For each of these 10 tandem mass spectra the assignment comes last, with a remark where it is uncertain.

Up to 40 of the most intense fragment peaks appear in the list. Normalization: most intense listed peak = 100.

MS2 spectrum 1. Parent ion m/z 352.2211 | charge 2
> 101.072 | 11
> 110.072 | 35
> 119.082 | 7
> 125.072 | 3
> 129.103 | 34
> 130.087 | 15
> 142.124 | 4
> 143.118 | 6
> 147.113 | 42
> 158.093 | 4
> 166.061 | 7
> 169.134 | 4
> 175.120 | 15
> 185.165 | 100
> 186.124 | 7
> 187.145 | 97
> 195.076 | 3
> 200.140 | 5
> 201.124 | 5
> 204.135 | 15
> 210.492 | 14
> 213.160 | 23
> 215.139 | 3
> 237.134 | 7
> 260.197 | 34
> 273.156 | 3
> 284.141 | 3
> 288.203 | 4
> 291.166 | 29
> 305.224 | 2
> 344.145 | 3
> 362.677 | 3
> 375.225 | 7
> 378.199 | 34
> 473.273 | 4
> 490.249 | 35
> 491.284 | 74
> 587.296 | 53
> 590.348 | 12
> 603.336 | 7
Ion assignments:
a2 185.17
y5 491.28
y1 147.11
y4 378.20
y1-H2O 129.10
y3 291.17
b2 213.16
y1-NH3 130.09
y2 204.14
y6 590.35
y2-H2O 186.12
int LS 201.12
y5-H2O 473.27
y3-H2O 273.16
Proposed peptide: LVLSSGK 0.90; else LVISSGK 0.05
The sequence fits with Ile and with Leu.
Calculated monoisotopic mass: 702.4276 Da

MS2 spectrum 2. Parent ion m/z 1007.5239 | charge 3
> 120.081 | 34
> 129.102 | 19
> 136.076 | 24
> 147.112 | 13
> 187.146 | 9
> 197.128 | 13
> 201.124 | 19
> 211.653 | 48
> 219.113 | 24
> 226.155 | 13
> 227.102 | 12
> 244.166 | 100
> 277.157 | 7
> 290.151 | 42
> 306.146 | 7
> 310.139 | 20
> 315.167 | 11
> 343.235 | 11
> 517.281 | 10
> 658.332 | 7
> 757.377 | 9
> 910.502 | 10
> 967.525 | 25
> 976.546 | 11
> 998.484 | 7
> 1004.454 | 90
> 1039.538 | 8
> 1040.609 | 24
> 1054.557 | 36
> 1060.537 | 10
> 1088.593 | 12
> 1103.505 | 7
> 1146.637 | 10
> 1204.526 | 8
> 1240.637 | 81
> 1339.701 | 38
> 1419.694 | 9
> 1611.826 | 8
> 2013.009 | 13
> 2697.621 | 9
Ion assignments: no assignments
Proposed peptide: no confident match

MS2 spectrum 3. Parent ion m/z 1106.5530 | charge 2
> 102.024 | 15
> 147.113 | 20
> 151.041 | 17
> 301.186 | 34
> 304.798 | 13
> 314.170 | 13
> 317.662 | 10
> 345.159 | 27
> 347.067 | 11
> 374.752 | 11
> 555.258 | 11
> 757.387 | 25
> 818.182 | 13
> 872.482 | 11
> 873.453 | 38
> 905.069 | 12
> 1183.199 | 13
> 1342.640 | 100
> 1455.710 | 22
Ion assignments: no assignments
Proposed peptide: no peptide assigned

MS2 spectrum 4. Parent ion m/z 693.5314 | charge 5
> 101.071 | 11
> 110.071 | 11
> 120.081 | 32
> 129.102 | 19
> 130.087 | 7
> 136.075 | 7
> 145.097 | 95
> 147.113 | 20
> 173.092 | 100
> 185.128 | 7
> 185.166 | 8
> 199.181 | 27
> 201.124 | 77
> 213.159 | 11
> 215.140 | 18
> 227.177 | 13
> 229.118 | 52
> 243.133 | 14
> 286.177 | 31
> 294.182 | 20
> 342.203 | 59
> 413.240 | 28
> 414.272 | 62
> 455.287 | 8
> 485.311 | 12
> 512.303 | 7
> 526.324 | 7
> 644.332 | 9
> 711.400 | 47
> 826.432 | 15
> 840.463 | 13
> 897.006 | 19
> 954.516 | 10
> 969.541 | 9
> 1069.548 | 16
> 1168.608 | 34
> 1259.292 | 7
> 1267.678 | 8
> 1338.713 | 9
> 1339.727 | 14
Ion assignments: no assignments
Proposed peptide: no confident match

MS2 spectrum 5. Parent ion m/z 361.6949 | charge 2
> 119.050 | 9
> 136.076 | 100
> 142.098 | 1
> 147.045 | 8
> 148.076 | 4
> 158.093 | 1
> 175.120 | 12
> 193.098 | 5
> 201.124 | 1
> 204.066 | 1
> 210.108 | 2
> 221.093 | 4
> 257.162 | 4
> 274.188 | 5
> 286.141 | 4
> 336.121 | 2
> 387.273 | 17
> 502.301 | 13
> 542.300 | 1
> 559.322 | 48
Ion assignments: no assignments
Proposed peptide: no reliable match

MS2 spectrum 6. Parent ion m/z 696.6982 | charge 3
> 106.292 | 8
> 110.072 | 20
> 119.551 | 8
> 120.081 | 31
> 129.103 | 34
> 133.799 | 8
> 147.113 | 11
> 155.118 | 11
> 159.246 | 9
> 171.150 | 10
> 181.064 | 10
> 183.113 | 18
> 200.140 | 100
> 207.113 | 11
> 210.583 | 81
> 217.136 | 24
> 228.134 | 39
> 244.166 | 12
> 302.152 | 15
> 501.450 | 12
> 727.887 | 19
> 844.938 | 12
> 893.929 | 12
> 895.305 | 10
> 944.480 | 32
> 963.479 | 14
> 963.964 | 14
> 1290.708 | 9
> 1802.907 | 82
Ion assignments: no assignments
Proposed peptide: no confident match

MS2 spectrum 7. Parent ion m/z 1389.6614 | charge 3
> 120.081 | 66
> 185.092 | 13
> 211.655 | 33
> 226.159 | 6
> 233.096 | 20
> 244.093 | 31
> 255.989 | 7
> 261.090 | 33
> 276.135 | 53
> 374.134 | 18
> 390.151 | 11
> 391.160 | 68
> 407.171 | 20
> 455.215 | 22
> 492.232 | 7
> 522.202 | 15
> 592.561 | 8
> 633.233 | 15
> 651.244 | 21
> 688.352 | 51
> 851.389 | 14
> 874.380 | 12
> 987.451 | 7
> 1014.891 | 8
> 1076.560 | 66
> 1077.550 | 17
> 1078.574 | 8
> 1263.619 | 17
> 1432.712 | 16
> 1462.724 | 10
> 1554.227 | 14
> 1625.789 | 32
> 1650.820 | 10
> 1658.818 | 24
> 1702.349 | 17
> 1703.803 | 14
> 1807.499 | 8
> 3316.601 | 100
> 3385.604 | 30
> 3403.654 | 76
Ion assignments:
b29 3316.60
y30 3403.65
int FQD 391.16
immonium F 120.08
y9 1076.56
int FQ 276.14
y6 688.35
b2 261.09
y14 1625.79
int QD 244.09
y30-H2O 3385.60
y29(2+) 1658.82
int PIED 455.22
b5 651.24
a2 233.10
y30(2+) 1702.35
b5-H2O 633.23
int MFQD 522.20
int SP 185.09
b3-H2O 390.15
y13 1462.72
y4 492.23
Proposed peptide: EMFQDISPIEDFTGNLSLEFIDYSLGEPKYPVEESK 0.90
Calculated monoisotopic mass: 4165.9606 Da

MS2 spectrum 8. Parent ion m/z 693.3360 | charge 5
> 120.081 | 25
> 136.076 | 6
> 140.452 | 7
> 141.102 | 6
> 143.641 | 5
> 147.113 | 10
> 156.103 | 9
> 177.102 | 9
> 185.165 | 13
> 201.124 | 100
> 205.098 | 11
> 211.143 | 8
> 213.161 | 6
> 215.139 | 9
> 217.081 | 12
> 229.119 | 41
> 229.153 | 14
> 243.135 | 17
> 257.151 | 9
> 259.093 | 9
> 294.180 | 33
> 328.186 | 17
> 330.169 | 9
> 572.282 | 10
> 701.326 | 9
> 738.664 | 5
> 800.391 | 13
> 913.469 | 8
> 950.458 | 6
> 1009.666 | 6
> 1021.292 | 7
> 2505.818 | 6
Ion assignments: no assignments
Proposed peptide: none found

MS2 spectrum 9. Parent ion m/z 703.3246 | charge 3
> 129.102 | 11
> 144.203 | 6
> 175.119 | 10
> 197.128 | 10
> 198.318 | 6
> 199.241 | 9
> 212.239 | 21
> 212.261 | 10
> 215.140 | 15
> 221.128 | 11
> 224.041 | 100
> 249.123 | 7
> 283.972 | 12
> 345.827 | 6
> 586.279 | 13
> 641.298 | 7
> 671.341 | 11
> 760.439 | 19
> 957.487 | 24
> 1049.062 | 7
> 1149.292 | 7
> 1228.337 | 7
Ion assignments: no assignments
Proposed peptide: no confident match

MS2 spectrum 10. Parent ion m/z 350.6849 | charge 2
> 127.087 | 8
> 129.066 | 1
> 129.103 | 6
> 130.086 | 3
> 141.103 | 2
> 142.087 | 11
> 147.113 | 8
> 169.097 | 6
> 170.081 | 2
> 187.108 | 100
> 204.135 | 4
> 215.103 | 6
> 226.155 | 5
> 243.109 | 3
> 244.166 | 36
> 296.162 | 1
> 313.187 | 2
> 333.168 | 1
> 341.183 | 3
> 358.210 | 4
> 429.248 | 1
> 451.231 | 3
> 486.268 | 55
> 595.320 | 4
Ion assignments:
a2 187.11
y5 486.27
y2 244.17
y1 147.11
y1-H2O 129.10
b2 215.10
y2-H2O 226.16
y3 358.21
y1-NH3 130.09
y3-NH3 341.18
int GAN 243.11
y4 429.25
int GA 129.07
Proposed peptide: DVGANPK 0.90
Calculated monoisotopic mass: 699.3552 Da

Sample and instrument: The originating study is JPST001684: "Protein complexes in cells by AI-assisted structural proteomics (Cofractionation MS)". Material from Bacillus subtilis subsp. subtilis str. 168 was analysed. Digested with trypsin. Instrument for these spectra: Q Exactive.